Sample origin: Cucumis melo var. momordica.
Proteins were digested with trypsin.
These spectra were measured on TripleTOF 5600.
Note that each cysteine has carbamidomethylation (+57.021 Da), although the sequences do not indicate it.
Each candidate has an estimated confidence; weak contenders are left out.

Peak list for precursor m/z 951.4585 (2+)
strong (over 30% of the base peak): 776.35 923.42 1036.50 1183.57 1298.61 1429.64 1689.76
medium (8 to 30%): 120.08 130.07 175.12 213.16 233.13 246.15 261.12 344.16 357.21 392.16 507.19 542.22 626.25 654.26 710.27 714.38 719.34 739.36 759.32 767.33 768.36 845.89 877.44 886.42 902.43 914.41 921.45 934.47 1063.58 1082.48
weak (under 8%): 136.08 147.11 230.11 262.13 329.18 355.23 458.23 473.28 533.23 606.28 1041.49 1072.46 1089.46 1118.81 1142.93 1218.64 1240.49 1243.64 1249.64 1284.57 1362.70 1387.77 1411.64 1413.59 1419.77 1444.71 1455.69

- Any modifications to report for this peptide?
  No, there is none to report.

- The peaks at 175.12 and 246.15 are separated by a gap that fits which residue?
  Taking the difference yields 71.03, in agreement with alanine (A), residue mass 71.04.

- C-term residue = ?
  That is arginine (R).

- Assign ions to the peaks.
  - 136.08: Y immonium
- 175.12: y1
- 213.16: b2
- 233.13: PY-CO internal
- 246.15: y2
- 261.12: PY internal
- 392.16: PYM internal
- 458.23: y4-H2O
- 473.28: b4
- 507.19: PYMD internal
- 654.26: PYMDF internal
- 719.34: b6
- 759.32: y7-NH3
- 767.33: PYMDFI internal
- 776.35: y7
- 923.42: y8
- 1036.50: y9
- 1183.57: b10
- 1298.61: y11
- 1411.64: y12-H2O
- 1429.64: y12
- 1689.76: y14

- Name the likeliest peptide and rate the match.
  {"VLPYMDFIFGNETEAR": "near certain"}

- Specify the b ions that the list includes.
  b2, b4, b6 and b10.